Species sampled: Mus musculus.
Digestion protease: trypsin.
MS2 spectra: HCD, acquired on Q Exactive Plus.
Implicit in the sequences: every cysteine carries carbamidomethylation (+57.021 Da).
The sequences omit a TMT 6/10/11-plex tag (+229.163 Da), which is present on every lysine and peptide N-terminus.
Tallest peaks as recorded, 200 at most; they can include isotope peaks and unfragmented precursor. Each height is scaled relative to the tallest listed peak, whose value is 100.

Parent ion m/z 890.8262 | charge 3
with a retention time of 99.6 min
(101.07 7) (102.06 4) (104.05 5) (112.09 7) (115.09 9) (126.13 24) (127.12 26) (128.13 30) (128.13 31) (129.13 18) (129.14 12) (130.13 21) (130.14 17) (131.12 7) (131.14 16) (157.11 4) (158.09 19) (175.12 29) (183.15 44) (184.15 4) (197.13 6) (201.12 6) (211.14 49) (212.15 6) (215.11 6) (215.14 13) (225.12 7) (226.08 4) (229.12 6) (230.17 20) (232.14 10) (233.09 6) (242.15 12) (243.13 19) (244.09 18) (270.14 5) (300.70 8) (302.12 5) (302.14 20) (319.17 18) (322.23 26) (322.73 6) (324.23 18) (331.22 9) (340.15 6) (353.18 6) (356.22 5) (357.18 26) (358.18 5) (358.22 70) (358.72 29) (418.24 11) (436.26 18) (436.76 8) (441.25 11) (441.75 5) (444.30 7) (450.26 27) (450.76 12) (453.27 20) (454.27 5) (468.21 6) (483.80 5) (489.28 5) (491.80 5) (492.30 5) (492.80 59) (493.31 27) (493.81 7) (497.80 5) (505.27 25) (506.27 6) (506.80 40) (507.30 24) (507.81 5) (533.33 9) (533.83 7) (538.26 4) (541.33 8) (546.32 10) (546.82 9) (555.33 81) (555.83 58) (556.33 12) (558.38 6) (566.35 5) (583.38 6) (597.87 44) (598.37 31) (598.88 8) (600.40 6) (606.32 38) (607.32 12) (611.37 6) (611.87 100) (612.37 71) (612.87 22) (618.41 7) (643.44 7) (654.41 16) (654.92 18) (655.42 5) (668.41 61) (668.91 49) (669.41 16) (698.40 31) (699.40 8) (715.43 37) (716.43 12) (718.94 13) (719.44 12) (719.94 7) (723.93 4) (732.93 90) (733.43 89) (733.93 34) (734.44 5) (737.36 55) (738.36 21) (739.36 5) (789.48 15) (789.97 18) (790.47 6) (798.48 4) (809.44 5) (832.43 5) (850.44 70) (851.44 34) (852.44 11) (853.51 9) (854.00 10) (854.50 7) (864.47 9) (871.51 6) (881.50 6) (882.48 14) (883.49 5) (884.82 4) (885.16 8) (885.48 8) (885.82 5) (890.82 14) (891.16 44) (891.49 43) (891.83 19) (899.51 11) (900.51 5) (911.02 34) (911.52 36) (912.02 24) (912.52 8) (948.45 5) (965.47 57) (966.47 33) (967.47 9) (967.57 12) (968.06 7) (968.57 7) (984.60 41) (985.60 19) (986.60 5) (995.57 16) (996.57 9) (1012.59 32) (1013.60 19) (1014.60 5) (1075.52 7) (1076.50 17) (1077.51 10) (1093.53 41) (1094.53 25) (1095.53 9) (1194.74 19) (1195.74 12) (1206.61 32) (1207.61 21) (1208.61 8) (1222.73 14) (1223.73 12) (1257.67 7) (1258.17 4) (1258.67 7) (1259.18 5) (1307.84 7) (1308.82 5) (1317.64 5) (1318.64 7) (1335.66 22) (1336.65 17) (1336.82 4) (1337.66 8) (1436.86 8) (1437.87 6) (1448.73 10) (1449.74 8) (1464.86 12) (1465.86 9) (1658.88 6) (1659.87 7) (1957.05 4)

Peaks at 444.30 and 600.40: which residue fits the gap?
Gap: 156.10 | Match: arginine (R) | Residue mass: 156.10

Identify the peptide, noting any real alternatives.
TLRDPSLPLLELQDIMTSVSGR
Est. probability: 0.99
Also possible: n/a

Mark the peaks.
175.12 = y1 | 232.14 = y2 | 319.17 = y3 | 418.24 = y4 | 505.27 = y5 | 606.32 = y6 | 737.36 = y7 | 850.44 = y8 | 965.47 = y9 | 1093.53 = y10 | 1206.61 = y11 | 1335.66 = y12 | 1448.73 = y13 | 1658.88 = y15 | 331.22 = b1 | 444.30 = b2 | 600.40 = b3 | 300.70 = b3²⁺ | 715.43 = b4 | 358.22 = b4²⁺ | 899.51 = b6 | 450.26 = b6²⁺ | 1012.59 = b7 | 506.80 = b7²⁺ | 555.33 = b8²⁺ | 1222.73 = b9 | 611.87 = b9²⁺ | 668.41 = b10²⁺ | 1464.86 = b11 | 732.93 = b11²⁺ | 789.48 = b12²⁺ | 853.51 = b13²⁺ | 911.02 = b14²⁺ | 157.11 = y1-H2O | 158.09 = y1-NH3 | 215.11 = y2-NH3 | 302.14 = y3-NH3 | 832.43 = y8-H2O | 948.45 = y9-NH3 | 1075.52 = y10-H2O | 1076.50 = y10-NH3 | 538.26 = y10-H2O²⁺ | 1317.64 = y12-H2O | 1318.64 = y12-NH3 | 583.38 = b3-NH3 | 698.40 = b4-NH3 | 881.50 = b6-H2O | 882.48 = b6-NH3 | 441.25 = b6-H2O²⁺ | 995.57 = b7-NH3 | 497.80 = b7-H2O²⁺ | 546.32 = b8-H2O²⁺ | 723.93 = b11-H2O²⁺ | 871.51 = a6 | 984.60 = a7 | 1194.74 = a9 | 1436.86 = a11 | 884.82 = p-H2O³⁺ | 885.16 = p-NH3³⁺ | 890.82 = p³⁺ | 183.15 = int LP-CO | 201.12 = int SL | 211.14 = int LP | 215.14 = int LE-CO | 225.12 = int LE-H2O | 229.12 = int DI | 233.09 = int MT | 242.15 = int LQ | 243.13 = int LE | 244.09 = int QD | 324.23 = int LPL | 356.22 = int LLE | 357.18 = int LQD | 453.27 = int PLLE | 566.35 = int PLLEL | 101.07 = imm Q | 102.06 = imm E | 104.05 = imm M | 112.09 = imm R-NH3 | 230.17 = intact tag | 126.13 = reporter ion | 127.12 = reporter ion | 128.13 = reporter ion | 128.13 = reporter ion | 129.13 = reporter ion | 129.14 = reporter ion | 130.13 = reporter ion | 130.14 = reporter ion | 131.14 = reporter ion | 184.15 = int LP-CO isotope | 212.15 = int LP isotope | 358.18 = int LQD isotope | 358.72 = b4²⁺ isotope | 441.75 = b6-H2O²⁺ isotope | 450.76 = b6²⁺ isotope | 454.27 = int PLLE isotope | 506.27 = y5 isotope | 507.30 = b7²⁺ isotope | 507.81 = b7²⁺ 2nd isotope | 546.82 = b8-H2O²⁺ isotope | 555.83 = b8²⁺ isotope | 556.33 = b8²⁺ 2nd isotope | 607.32 = y6 isotope | 612.37 = b9²⁺ isotope | 612.87 = b9²⁺ 2nd isotope | 668.91 = b10²⁺ isotope | 669.41 = b10²⁺ 2nd isotope | 699.40 = b4-NH3 isotope | 716.43 = b4 isotope | 733.43 = b11²⁺ isotope | 733.93 = b11²⁺ 2nd isotope | 734.44 = b11²⁺ 3rd isotope | 738.36 = y7 isotope | 739.36 = y7 2nd isotope | 789.97 = b12²⁺ isotope | 790.47 = b12²⁺ 2nd isotope | 851.44 = y8 isotope | 852.44 = y8 2nd isotope | 854.00 = b13²⁺ isotope | 854.50 = b13²⁺ 2nd isotope | 883.49 = b6-NH3 isotope | 885.48 = p-NH3³⁺ isotope | 885.82 = p-NH3³⁺ 2nd isotope | 891.16 = p³⁺ isotope | 891.49 = p³⁺ 2nd isotope | 891.83 = p³⁺ 3rd isotope | 900.51 = b6 isotope | 911.52 = b14²⁺ isotope | 912.02 = b14²⁺ 2nd isotope | 912.52 = b14²⁺ 3rd isotope | 966.47 = y9 isotope | 967.47 = y9 2nd isotope | 985.60 = a7 isotope | 986.60 = a7 2nd isotope | 996.57 = b7-NH3 isotope | 1013.60 = b7 isotope | 1014.60 = b7 2nd isotope | 1077.51 = y10-NH3 isotope | 1094.53 = y10 isotope | 1095.53 = y10 2nd isotope | 1195.74 = a9 isotope | 1207.61 = y11 isotope | 1208.61 = y11 2nd isotope | 1223.73 = b9 isotope | 1336.65 = y12 isotope | 1337.66 = y12 2nd isotope | 1437.87 = a11 isotope | 1449.74 = y13 isotope | 1465.86 = b11 isotope | 1659.87 = y15 isotope

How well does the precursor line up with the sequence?
theoretical_mz=890.8281; error=-2.1 ppm.

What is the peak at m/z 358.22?
At m/z 358.22: b4²⁺, corresponding to the first 4 residues (TLRD), charge 2+.

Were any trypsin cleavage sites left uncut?
The enzyme failed to cut after R3, giving a count of 1.

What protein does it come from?
Acetyl-CoA carboxylase 1 (Acaca, Q5SWU9), residues 887 to 908.